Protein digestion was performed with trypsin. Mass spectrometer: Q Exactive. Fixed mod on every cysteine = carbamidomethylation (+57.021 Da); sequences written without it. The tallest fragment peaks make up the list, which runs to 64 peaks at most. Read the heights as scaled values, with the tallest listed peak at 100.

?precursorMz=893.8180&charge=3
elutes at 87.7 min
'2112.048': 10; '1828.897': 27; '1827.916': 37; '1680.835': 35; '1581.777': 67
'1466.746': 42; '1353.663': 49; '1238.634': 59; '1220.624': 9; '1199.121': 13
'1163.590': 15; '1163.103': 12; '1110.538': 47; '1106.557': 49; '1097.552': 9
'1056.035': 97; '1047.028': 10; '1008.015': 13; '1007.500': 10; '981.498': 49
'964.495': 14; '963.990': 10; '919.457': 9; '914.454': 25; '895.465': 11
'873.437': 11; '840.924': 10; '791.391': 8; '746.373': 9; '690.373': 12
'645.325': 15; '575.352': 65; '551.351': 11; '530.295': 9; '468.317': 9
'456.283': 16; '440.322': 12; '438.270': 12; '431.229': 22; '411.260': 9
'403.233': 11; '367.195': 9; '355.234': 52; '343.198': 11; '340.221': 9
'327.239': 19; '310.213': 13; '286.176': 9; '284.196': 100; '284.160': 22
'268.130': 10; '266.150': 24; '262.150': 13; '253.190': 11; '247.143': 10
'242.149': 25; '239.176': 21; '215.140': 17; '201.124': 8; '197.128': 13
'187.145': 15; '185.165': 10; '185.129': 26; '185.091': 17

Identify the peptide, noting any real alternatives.
GLLALTPSVFVDLDKESGFDSLLSR [90%]

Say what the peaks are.
internal-PS = 185.091 | internal-LA = 185.129 | internal-LT-CO = 187.145 | internal-LT-H2O = 197.128 | internal-SL = 201.124 | internal-LT = 215.140 | internal-VF = 247.143 | y2 = 262.150 | internal-PSV-H2O = 266.150 | internal-PSV = 284.160 | b3 = 284.196 | internal-ALT = 286.176 | a4 = 327.239 | b4 = 355.234 | internal-PSVF = 431.229 | a5 = 440.322 | b5 = 468.317 | internal-PSVFV = 530.295 | b6-H2O = 551.351 | y5 = 575.352 | internal-PSVFVD = 645.325 | y6 = 690.373 | y14++ = 791.391 | y15++ = 840.924 | y16++ = 914.454 | y17++ = 963.990 | y17++ iso1 = 964.495 | y9 = 981.498 | y18++ = 1007.500 | y19-H2O++ = 1047.028 | y19++ = 1056.035 | y20-H2O++ = 1097.552 | y20++ = 1106.557 | y10 = 1110.538 | y21++ = 1163.103 | y11-H2O = 1220.624 | y11 = 1238.634 | y12 = 1353.663 | y13 = 1466.746 | y14 = 1581.777 | y15 = 1680.835 | y16 = 1827.916

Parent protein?
STING ligand-binding domain-containing protein (DPMN_132243, A0A9D4FTH1), residues 125 to 149.

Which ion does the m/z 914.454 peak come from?
The peak at m/z 914.454 belongs to y16++, i.e. the last 16 residues (FVDLDKESGFDSLLSR), charge 2+.

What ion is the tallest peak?
m/z 284.196 is due to b3, that is, the first 3 residues (GLL), charge 1+.

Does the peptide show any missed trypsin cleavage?
1, after K15.